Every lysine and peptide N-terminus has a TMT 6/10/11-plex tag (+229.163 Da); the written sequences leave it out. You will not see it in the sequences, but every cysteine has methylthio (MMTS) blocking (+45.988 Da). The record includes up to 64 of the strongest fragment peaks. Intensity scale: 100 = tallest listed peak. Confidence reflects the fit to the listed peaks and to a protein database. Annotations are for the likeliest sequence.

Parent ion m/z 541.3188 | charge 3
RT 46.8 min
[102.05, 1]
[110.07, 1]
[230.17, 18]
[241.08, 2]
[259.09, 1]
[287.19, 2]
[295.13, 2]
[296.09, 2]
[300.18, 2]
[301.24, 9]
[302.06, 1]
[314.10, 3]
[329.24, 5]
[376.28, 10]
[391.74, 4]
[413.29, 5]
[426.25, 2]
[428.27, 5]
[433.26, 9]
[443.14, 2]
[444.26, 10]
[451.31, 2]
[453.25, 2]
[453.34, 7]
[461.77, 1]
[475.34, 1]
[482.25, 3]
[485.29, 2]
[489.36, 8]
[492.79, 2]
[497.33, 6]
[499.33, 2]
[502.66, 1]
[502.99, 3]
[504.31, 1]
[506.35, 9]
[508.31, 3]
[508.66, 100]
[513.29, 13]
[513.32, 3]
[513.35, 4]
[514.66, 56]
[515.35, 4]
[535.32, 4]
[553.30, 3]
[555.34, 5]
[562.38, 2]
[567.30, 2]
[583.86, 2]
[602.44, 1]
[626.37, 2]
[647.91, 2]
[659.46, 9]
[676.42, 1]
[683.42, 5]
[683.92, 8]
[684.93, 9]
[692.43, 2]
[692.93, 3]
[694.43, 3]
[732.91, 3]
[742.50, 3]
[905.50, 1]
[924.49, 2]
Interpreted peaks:
m/z 102.05: imm E
m/z 230.17: cleaved tag
m/z 287.19: b1
m/z 376.28: y1
m/z 391.74: b5 2+
m/z 433.26: b6-H3PO4 2+
m/z 461.77: b7-H3PO4 2+
m/z 482.25: b6 2+
m/z 485.29: a3
m/z 489.36: y2
m/z 506.35: y7-H3PO4 2+
m/z 508.66: p-H3PO4 3+
m/z 513.29: b3
m/z 535.32: p-H2O 3+
m/z 555.34: y7 2+
m/z 567.30: b8 2+
m/z 602.44: y3
m/z 626.37: b4
m/z 659.46: y4
m/z 742.50: y5-H3PO4
Sequence: GPEIRT[Phospho]GLIK [99%]
Modifications: phosphorylation on T6 | Monoisotopic mass: 1620.9370 Da | Error: -1.5 ppm | Protein match: Pyruvate kinase PKM (Pkm, P52480) | Position in protein: 116-125 | Taxon: Mus musculus

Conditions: The biological source of the sample is Mus musculus. Recorded for this sample: strain: C57BL/6J; material: quadriceps muscle; extract: TiO2 phosphopeptide enrichment (acetyl-lysine flow-through); sex: female; mixed groups: young, aged, aged + Corylin, pooled reference. The digesting enzyme was trypsin. MS/MS acquired on Orbitrap Fusion Lumos.